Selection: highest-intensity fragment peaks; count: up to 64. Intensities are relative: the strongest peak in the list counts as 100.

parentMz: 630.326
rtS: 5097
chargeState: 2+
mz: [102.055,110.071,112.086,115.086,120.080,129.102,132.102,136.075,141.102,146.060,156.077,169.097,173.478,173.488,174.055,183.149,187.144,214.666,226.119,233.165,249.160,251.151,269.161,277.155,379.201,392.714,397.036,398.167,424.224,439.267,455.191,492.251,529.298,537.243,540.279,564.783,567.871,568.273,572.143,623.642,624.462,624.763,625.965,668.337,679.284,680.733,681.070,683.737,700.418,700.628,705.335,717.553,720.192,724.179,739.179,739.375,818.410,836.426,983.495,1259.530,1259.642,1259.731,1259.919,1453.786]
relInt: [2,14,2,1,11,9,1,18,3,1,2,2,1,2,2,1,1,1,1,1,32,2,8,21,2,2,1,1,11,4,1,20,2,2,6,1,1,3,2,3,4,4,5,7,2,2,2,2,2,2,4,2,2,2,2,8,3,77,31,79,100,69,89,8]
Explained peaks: 132.102 -> y1 +L; 269.161 -> y2 +H; 439.267 -> y4 +GL; 668.337 -> y7 +GGD; 739.375 -> y8 +A; 836.426 -> y9 +P; 983.495 -> y10 +F; 492.251 -> y10^2; 277.155 -> b2 +YI; 424.224 -> b3 +F; 564.783 -> b11^2; 251.151 -> y2-18; 818.410 -> y9-18; 249.160 -> a2; 1259.642 -> precursor; 226.119 -> internal PAG; 398.167 -> internal PAGGD; 455.191 -> internal PAGGDG; 110.071 -> immonium H; 120.080 -> immonium F; 136.075 -> immonium Y
Top hit: YIFPAGGDGLHL (very strong, 99%)
Elemental formula: C60H86N14O16
Matched intensity: 53%
Species: Homo sapiens
Precursor neutral mass: 1258.637 Da
Order not shown by the fragments: Y1-I2, G6-D8, G9-L10

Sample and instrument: Taxon: Homo sapiens. No protease step here; the peptides were measured undigested. Analysis was carried out on Orbitrap Fusion.